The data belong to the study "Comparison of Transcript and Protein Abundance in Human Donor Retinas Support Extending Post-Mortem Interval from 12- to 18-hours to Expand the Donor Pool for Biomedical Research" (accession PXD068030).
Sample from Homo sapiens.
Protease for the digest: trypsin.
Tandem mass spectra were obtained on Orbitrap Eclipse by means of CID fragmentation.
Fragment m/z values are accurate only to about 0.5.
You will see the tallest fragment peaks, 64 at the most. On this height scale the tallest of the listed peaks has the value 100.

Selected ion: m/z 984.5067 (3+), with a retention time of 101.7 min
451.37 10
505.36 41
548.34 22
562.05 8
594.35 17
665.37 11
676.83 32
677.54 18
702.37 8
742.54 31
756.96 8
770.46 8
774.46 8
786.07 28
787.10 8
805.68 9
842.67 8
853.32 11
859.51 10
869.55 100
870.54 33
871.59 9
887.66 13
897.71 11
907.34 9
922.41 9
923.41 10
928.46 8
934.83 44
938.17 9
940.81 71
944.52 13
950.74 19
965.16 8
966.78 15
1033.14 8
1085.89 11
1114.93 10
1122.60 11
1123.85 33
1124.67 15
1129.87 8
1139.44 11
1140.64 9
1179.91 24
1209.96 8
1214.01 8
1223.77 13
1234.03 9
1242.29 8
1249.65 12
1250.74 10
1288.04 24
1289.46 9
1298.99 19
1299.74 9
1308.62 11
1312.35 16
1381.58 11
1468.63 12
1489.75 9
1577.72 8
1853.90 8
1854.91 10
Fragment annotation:
594.35  y5
665.37  y6 +A
923.41  y8 +EE
1139.44  y10 +SE
1381.58  y13 +GGQ
1468.63  y14 +S
965.16  y18++
505.36  b2 +[TMTpro]-TV
770.46  b5 +PPA
869.55  b6 +V
562.05  b9++ +PGV
1223.77  b10 +T
786.07  b13++ +FLS
907.34  b16++ +GGQ
950.74  b17++ +S
1179.91  b21++
1249.65  y11-H2O
1033.14  y20-H2O++
805.68  b14-H2O++
742.54  a5 or b12++
1122.60  b9 or y10-NH3
870.54  b6 M+1
1250.74  y11-H2O M+1
Sequence: [TMTpro]-TVPPAVPGVTFLSGGQSEEEASFNLN
Posterior probability: 90%
Alternatives: none found
Elemental formula: C125[13C]7H204N30[15N]2O44; Calculated mass: 2950.4885 Da; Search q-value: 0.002; Measured neutral mass: 2950.498 Da; Cleavage: one end was not made by the enzyme